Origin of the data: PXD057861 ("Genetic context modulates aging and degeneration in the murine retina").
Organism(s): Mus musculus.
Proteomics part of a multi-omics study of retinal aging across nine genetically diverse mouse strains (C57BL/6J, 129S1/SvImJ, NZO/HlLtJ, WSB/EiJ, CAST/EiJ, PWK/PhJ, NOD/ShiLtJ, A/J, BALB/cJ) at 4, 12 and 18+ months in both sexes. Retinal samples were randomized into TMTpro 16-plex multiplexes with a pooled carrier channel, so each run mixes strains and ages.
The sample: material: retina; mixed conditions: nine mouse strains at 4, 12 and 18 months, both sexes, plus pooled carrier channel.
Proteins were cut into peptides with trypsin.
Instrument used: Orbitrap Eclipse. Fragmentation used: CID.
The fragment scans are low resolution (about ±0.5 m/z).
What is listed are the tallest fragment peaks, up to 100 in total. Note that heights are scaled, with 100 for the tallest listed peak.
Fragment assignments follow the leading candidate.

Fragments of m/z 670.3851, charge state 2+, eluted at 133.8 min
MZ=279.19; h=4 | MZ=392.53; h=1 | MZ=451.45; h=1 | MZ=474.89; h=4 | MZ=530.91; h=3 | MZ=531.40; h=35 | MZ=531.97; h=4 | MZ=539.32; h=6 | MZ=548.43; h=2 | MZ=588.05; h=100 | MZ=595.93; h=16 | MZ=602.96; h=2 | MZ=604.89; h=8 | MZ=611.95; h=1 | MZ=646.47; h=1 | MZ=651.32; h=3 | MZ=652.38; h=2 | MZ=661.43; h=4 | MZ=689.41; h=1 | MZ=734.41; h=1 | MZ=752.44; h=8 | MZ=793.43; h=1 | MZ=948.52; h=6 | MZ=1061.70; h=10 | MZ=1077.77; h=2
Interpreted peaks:
y2 +LF: 279.19
b3 +(tmtpro)-SC(cam)V: 651.32
b4 +T: 752.44
b7 +PVL: 1061.70
b4-H2O: 734.41
p-H2O++: 661.43
Candidates:
1) (tmtpro)-SC(cam)VTPVLLF [98%]
Calculated monoisotopic mass: 1338.7542 Da
Mass error: +1.1 ppm
Source protein: Prosaposin receptor GPR37 (Gpr37, Q9QY42)
Position in protein: 529-537
Organism: Mus musculus
Residues whose order the peaks leave open: S1-V3, P5-L7, L8-F9